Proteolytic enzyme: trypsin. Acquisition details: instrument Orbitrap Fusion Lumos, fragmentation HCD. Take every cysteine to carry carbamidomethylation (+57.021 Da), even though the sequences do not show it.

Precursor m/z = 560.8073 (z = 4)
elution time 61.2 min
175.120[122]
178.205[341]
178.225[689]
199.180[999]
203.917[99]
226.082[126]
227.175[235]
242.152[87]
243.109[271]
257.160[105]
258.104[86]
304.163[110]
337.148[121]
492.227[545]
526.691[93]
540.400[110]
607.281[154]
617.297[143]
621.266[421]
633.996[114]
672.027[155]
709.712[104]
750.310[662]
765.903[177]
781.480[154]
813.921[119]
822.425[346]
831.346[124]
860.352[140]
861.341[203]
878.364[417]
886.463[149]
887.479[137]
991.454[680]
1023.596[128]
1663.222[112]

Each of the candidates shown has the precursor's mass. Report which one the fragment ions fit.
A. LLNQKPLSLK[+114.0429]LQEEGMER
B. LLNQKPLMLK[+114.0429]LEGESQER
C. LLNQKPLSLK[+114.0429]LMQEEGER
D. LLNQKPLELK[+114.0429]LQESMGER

A

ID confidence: almost certain
Explained peaks: y1 at 175.120, a2 at 199.180, b2 at 227.175, int. LQ at 242.152, int. NQ at 243.109, int. QK at 257.160, y2 at 304.163, y4 at 492.227, y9++ at 617.297, y5 at 621.266, y15+++ at 633.996, y16+++ at 672.027, y17+++ at 709.712, y6 at 750.310, y13-NH3++ at 813.921, y13++ at 822.425, y7-H2O at 860.352, y7-NH3 at 861.341, y7 at 878.364, y14++ at 886.463, y8 at 991.454